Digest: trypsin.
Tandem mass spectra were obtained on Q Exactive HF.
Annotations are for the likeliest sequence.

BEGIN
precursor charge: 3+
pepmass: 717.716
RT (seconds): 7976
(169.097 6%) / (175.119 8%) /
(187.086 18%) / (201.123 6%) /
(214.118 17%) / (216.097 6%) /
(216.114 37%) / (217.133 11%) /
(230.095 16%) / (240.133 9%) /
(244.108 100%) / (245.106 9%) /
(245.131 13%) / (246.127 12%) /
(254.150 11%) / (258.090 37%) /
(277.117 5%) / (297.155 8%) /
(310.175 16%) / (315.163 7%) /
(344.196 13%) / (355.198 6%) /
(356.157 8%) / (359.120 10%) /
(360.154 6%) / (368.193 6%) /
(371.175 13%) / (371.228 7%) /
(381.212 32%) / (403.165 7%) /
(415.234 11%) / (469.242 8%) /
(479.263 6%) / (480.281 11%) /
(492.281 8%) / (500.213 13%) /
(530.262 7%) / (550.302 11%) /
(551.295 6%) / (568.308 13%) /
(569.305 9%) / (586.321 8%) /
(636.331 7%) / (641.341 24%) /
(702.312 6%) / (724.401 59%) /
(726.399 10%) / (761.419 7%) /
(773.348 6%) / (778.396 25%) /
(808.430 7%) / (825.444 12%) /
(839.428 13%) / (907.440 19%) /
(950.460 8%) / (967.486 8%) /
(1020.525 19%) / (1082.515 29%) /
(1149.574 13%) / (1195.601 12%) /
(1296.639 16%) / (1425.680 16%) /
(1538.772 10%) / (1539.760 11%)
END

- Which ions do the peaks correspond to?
  * 214.12 = b2
* 297.16 = b3-18
* 310.18 = y2
* 315.16 = b3
* 344.20 = int(PFV)
* 359.12 = int(DQD)
* 360.15 = int(DPF)
* 368.19 = b4-18
* 371.23 = int(ASIV)
* 381.21 = y3
* 415.23 = int(PFVA)
* 480.28 = y4
* 568.31 = b6-18
* 586.32 = b6
* 724.40 = y6
* 825.44 = b9-18
* 839.43 = y7
* 950.46 = y8-17
* 967.49 = y8
* 1082.52 = y9
* 1195.60 = y10

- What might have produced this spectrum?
  VNTASIVGTLIDQDPFVAYK (prob. 99%)
Probably co-isolated: GWIPC(+57.02)LEFELEHGFVYR, 3+, precursor 718.02. Ions: y1 175.12, b2 244.11, y5 641.34, y6 778.40, y7 907.44, y8 1020.53, y9 1149.57, y10 1296.64, y11 1425.68